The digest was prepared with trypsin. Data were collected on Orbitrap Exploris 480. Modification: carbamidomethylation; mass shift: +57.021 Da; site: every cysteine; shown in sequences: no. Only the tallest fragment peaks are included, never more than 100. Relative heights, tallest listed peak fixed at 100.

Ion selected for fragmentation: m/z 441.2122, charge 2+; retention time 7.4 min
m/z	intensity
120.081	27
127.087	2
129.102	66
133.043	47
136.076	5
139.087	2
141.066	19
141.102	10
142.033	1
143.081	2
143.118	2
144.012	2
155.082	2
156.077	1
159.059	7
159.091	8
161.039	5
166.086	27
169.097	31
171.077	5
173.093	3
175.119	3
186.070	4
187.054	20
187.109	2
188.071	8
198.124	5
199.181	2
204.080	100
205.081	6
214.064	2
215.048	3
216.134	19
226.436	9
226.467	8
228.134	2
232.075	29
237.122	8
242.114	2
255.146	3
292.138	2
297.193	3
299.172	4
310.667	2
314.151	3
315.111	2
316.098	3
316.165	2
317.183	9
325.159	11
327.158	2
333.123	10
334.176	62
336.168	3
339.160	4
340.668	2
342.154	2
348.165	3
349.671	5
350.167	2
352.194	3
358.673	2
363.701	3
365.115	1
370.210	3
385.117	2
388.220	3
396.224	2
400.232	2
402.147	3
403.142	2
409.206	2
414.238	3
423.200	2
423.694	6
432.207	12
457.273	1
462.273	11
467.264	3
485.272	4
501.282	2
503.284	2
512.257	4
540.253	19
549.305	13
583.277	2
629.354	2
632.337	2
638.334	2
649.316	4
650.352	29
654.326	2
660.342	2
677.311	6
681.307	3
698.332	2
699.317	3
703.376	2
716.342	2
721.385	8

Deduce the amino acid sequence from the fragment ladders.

The precursor has m/z 441.2122 and charge 2+, which gives a neutral mass of 880.410 Da.

y fragments, read from the C-terminus, starting with one water and one proton (19.018):
y1 166.086: +147.068 = F
y2 237.122: +71.036 = A
y3 334.176: +97.054 = P
y4 462.273: +128.097 = K
y5 549.305: +87.032 = S
y6 650.352: +101.047 = T
y7 721.385: +71.033 = A
From the last y ion up to MH+: 160.03 = C(+57.02)

b series, N-terminal end first, starting from the mass of a proton (1.007):
b2 232.075: +231.068 = a gap that may be A + C(+57.02) (this step gives no order)
b3 333.123: +101.048 = T
b? 716.342: +383.219 = a stretch of undetermined residues
The whole peptide (MH+ - H2O) lies 147.06 above the last b ion, matching F

Answer: the peptide is CATSKPAF, with calculated mass 880.411 Da.

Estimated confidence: 0.99
What each peak is: 166.09 y1 +F, 237.12 y2 +A, 334.18 y3 +P, 462.27 y4 +K, 549.31 y5 +S, 650.35 y6 +T, 721.39 y7 +A, 232.08 b2 +CA, 333.12 b3 +T, 716.34 b7, 358.67 b7++, 316.17 y3-H2O, 632.34 y6-H2O, 703.38 y7-H2O, 352.19 y7-H2O++, 214.06 b2-H2O, 315.11 b3-H2O, 402.15 b4-H2O, 314.15 b6-H2O++, 698.33 b7-H2O, 699.32 b7-NH3, 349.67 b7-H2O++, 133.04 a1, 204.08 a2, 432.21 prec-H2O++, 141.10 internal PA-CO, 155.08 internal AT-H2O, 169.10 internal PA, 173.09 internal AT, 198.12 internal SK-H2O, 216.13 internal SK, 297.19 internal KPA, 299.17 internal TSK-H2O, 317.18 internal TSK, 388.22 internal ATSK, 414.24 internal TSKP, 120.08 imm F, 205.08 a2 isotope